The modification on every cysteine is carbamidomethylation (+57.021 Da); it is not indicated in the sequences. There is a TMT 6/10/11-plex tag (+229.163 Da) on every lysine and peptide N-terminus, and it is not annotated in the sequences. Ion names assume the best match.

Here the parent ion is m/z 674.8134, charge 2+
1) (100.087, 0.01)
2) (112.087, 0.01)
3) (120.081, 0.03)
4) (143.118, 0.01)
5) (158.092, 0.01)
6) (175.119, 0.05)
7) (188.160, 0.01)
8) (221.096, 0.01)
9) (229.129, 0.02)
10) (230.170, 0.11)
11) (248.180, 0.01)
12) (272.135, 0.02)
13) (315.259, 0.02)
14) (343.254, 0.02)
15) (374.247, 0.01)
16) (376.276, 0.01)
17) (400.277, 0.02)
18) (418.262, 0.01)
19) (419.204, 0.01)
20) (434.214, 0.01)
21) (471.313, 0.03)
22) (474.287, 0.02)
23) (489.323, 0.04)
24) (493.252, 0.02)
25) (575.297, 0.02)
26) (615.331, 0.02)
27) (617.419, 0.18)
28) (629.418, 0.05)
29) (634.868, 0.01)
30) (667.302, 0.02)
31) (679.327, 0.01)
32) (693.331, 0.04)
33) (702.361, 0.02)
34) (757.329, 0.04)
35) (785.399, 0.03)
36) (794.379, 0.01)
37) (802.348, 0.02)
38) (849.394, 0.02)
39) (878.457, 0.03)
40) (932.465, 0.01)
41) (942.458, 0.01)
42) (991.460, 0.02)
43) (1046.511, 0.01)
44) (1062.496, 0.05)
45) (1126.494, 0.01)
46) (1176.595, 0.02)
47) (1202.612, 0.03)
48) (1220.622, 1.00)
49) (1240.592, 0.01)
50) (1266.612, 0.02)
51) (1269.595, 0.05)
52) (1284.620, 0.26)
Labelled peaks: {"175.119": "y1 +R", "757.329": "y6", "679.327": "b5", "158.092": "y1-NH3", "272.135": "y2-NH3", "419.204": "y3-NH3", "693.331": "y6-CH4SO", "794.379": "y7-CH4SO", "615.331": "b5-CH4SO", "702.361": "b6-CH4SO", "849.394": "b7-CH4SO", "112.087": "Imm-R-NH3", "120.081": "Imm-F", "230.170": "whole tag"}
Best candidate: GGM[+15.9949]TSSM[+15.9949]FNR
Reliability: fairly confident, 90%
Theoretical neutral mass: 1347.6114 Da | Mass error: +0.6 ppm | Order not shown by the fragments: G1-T4, S6-N9

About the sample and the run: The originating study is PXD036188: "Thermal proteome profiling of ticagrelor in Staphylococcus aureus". Sample species: Staphylococcus aureus. Experimental condition: tmt mix: ticagrelor doses and temperatures (2D thermal proteome profiling). The sample was digested using trypsin. The data come from Q Exactive.